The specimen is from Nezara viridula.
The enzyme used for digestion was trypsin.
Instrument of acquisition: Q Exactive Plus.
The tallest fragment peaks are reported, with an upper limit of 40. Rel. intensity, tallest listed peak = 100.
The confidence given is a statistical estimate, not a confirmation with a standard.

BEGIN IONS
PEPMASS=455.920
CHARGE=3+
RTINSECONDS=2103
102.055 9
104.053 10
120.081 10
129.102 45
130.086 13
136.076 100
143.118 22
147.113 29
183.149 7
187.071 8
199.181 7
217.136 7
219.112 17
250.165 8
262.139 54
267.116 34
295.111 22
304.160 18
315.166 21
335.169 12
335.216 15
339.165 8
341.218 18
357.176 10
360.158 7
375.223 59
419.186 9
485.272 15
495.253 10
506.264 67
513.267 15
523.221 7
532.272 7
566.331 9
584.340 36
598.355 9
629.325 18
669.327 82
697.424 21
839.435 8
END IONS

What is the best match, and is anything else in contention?
1. VKEGLGIYMLDK	high, 99%

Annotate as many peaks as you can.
{"imm. E": 102.055, "imm. M": 104.053, "y1-H2O": 129.102, "y1-NH3": 130.086, "imm. Y": 136.076, "y1": 147.113, "internal EG": 187.071, "y2": 262.139, "internal YM-CO": 267.116, "internal YM": 295.111, "internal KEG": 315.166, "y5++": 335.169, "internal GLGI": 341.218, "internal EGLG": 357.176, "internal MLD": 360.158, "y3": 375.223, "y4": 506.264, "internal YMLD": 523.221, "b6-H2O": 566.331, "b6": 584.340, "y5": 669.327, "b7": 697.424, "y7": 839.435}

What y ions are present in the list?
y1, y2, y3, y4, y5 and y7.

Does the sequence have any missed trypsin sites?
Missed after K2; count 1.

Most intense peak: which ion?
At m/z 136.076 the ion is imm. Y, which denotes the immonium ion of tyrosine.

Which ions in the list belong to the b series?
b6 and b7.